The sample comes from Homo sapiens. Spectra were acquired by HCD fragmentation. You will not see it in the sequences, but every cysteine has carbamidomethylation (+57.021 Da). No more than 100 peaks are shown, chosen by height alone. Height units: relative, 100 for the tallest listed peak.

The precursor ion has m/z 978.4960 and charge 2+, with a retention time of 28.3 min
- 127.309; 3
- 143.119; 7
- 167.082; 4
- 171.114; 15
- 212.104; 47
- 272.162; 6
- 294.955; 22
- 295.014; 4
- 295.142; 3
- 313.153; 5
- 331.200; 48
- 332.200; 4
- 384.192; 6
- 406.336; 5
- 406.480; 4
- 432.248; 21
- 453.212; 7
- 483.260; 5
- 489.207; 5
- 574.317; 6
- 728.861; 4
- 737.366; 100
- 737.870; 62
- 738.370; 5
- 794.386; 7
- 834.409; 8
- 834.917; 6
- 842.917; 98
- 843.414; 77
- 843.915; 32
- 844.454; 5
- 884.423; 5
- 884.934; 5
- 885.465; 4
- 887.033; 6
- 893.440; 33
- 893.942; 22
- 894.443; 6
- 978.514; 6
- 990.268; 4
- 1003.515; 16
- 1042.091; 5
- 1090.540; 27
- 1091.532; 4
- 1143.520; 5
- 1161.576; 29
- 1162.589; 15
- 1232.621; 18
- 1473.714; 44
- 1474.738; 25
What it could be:
1. AVTPNPGSAASGTEAAAATPSK: secure
Modifications: none | Precursor mass error: +9.1 ppm | From protein: Tumor necrosis factor receptor superfamily member 10A (TNFRSF10A, O00220) | Species: Homo sapiens | Order taken from the database: A1-V2, P6-S8, G12-A16, P20-K22
Peak annotations:
331.200 y3
432.248 y4
574.317 y6
1003.515 y11
1090.540 y12
1161.576 y13
1232.621 y14
1473.714 y17
737.366 y17 2+
794.386 y18 2+
842.917 y19 2+
893.440 y20 2+
171.114 b2
272.162 b3
483.260 b5
728.861 y17-NH3 2+
834.409 y19-NH3 2+
884.423 y20-H2O 2+
143.119 a2
212.104 internal PN
295.142 internal TPN-H2O
313.153 internal TPN
384.192 internal PGSAA
453.212 internal PNPGS
737.870 y17 2+ M+1
738.370 y17 2+ M+2
834.917 y19-NH3 2+ M+1
843.414 y19 2+ M+1
843.915 y19 2+ M+2
893.942 y20 2+ M+1
894.443 y20 2+ M+2
1162.589 y13 M+1